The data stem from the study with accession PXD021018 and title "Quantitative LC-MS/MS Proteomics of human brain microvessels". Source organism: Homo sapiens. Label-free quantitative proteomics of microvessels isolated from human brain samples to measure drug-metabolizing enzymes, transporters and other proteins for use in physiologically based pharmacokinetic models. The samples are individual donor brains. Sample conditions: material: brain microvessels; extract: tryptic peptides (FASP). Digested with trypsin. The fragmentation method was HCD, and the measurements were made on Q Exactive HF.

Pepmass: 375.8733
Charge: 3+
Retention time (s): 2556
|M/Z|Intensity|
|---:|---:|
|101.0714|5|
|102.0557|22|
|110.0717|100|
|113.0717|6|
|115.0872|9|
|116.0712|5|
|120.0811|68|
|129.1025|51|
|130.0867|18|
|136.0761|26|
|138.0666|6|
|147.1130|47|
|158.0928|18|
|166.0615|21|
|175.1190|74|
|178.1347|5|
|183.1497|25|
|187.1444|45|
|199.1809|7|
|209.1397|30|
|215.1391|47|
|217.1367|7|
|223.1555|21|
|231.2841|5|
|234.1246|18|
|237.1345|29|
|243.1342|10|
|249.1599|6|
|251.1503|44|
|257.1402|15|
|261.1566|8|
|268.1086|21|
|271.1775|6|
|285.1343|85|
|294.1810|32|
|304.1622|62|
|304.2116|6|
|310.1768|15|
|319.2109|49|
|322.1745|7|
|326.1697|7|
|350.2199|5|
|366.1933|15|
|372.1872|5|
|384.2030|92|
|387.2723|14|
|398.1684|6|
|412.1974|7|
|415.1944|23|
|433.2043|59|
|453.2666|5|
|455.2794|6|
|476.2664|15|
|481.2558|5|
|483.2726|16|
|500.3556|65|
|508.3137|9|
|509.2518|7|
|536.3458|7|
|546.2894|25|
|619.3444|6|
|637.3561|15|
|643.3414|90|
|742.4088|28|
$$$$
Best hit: VFHVPLEER
Estimated probability: 0.99
Lower-ranked matches: n/a
PTMs: none
Molecular formula: C52H80N14O14
Theoretical neutral mass: 1124.5978 Da
Mass error: +0.2 ppm
Bond coverage: 6 of 8
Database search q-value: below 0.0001
Neutral mass: 1124.598 Da
Specificity: one end was not made by the enzyme
Order taken from the database: V1-H3
Assigned peaks:
| m/z | ion |
|---|---|
| 110.0717 | imm. H |
| 384.2030 | b3 |
| 643.3414 | y5 |
| 285.1343 | FH internal |
| 175.1190 | y1 |
| 120.0811 | imm. F |
| 304.1622 | y2 |
| 433.2043 | y3 |
| 215.1391 | LE-CO internal |
| 209.1397 | HV-CO internal |
| 237.1345 | HV internal |
| 742.4088 | y6 |
| 546.2894 | y4 |
| 415.1944 | y3-H2O |
| 102.0557 | imm. E |
| 158.0928 | y1-NH3 |
| 483.2726 | b4 |
| 366.1933 | b3-H2O |
| 257.1402 | FH-CO internal |
| 243.1342 | LE internal |
| 322.1745 | y5 2+ |
| 455.2794 | a4 |
| 481.2558 | FHVP internal |